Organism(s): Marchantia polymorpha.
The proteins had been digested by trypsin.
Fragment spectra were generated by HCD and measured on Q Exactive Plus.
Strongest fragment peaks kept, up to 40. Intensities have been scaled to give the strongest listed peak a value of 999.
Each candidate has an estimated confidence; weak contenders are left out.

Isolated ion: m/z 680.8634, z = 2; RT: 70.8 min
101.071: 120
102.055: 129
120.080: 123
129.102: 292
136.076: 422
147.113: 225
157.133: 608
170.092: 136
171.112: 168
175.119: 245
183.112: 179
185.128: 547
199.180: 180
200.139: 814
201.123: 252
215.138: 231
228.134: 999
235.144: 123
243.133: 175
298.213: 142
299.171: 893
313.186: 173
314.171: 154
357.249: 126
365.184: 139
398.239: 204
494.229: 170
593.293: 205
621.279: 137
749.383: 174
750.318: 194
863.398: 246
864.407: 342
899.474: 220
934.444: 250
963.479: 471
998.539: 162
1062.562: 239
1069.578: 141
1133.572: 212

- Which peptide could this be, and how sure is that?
  NLAVVDGVVEAM(ox)K
Reliability: secure, 99%

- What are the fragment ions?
  102.055 [imm E], 129.102 [y1-H2O], 147.113 [y1], 157.133 [int(LA-CO)], 171.112 [int(AV)], 185.128 [int(LA)], 200.139 [a2], 228.134 [b2], 299.171 [b3], 314.171 [int(VVD)], 365.184 [y3], 398.239 [b4], 494.229 [y4], 593.293 [y5], 749.383 [y7], 864.407 [y8], 963.479 [y9], 1133.572 [y11]

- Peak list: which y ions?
  y1, y3, y4, y5, y7, y8, y9 and y11.

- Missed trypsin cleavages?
  Count: 0.